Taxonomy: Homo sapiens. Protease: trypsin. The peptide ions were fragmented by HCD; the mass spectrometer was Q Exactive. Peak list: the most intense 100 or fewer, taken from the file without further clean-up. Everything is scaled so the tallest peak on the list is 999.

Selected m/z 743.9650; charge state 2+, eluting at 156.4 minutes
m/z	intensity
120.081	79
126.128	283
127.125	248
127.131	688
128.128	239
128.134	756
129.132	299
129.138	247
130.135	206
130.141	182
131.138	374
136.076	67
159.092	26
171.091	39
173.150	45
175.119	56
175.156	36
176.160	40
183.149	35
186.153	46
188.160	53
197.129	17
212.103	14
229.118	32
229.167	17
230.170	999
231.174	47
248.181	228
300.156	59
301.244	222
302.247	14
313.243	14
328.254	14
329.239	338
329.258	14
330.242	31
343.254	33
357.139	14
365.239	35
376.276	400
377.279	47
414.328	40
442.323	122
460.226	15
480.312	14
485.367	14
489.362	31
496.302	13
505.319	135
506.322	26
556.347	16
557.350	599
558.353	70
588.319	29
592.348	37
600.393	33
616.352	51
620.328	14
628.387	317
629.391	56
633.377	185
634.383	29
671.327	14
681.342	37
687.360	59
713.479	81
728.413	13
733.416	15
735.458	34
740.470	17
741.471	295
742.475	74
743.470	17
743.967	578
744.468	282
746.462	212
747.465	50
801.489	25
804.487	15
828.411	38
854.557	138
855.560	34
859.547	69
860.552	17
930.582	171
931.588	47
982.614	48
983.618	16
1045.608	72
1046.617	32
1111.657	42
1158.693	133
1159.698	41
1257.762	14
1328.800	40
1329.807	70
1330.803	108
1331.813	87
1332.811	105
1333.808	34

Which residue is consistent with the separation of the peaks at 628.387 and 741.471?
gap=113.084; residue=leucine or isoleucine (L/I); residue mass=113.084

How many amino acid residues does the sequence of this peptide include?
A total of 9 residues.

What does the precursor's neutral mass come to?
1485.915 Da, obtained as 2 × (m/z − 1.00728).

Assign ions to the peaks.
m/z 376.28: y1
m/z 505.32: y2
m/z 633.38: y3
m/z 746.46: y4
m/z 859.55: y5
m/z 930.58: y6
m/z 1045.61: y7
m/z 1158.69: y8
m/z 329.24: b1
m/z 442.32: b2
m/z 557.35: b3
m/z 628.39: b4
m/z 741.47: b5
m/z 854.56: b6
m/z 982.61: b7
m/z 1111.66: b8
m/z 616.35: y3-NH3
m/z 301.24: a1
m/z 414.33: a2
m/z 600.39: a4
m/z 713.48: a5
m/z 735.46: precursor-NH3²⁺
m/z 743.97: precursor²⁺
m/z 229.12: int(LD)
m/z 300.16: int(LDA)
m/z 230.17: cleaved tag
m/z 126.13: tag reporter
m/z 127.13: tag reporter
m/z 127.13: tag reporter
m/z 128.13: tag reporter
m/z 128.13: tag reporter
m/z 129.13: tag reporter
m/z 129.14: tag reporter
m/z 130.14: tag reporter
m/z 130.14: tag reporter
m/z 131.14: tag reporter
m/z 231.17: cleaved tag iso1
m/z 302.25: a1 iso1
m/z 330.24: b1 iso1
m/z 377.28: y1 iso1
m/z 506.32: y2 iso1
m/z 558.35: b3 iso1
m/z 629.39: b4 iso1
m/z 634.38: y3 iso1
m/z 742.48: b5 iso1
m/z 744.47: precursor²⁺ iso1
m/z 747.47: y4 iso1
m/z 855.56: b6 iso1
m/z 860.55: y5 iso1
m/z 931.59: y6 iso1
m/z 983.62: b7 iso1
m/z 1046.62: y7 iso1
m/z 1159.70: y8 iso1

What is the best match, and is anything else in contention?
(tmt)-VLDAIIQEK(tmt)
Certainty: 0.99

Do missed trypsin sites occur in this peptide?
No, none.